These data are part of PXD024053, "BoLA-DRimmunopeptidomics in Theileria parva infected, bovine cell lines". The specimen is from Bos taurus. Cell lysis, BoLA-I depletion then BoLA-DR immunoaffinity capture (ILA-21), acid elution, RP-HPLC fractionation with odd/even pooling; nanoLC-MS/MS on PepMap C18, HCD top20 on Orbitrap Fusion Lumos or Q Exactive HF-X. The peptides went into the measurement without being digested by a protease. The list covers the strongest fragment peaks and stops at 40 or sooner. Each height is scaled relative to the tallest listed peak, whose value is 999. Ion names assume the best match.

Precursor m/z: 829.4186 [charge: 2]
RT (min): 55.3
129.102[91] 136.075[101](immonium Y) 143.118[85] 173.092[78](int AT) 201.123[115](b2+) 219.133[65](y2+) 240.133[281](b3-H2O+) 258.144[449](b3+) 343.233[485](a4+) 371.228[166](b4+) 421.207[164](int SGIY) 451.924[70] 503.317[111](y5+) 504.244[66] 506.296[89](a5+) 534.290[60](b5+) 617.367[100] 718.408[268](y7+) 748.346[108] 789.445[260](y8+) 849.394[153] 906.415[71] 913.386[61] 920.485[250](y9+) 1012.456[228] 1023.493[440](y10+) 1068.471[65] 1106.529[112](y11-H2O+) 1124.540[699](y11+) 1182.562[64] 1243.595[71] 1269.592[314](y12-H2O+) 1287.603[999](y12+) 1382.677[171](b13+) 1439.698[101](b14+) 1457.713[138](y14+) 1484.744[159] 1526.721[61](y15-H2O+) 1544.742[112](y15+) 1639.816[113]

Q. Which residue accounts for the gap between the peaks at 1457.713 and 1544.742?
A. Observed 87.029, residue mass 87.032, matched to serine (S).

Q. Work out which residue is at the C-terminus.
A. That is valine (V).

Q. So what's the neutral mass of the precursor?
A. By the relation M = (m/z − 1.00728) × 2, M is 1656.823 Da.

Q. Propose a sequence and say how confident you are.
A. ISGIYTCMATNKVGTV - confident

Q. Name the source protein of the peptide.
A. Vascular endothelial growth factor receptor 1 (FLT1, A0AAA9SN20), residues 660 to 675; it is shared, with other genes numbering 1.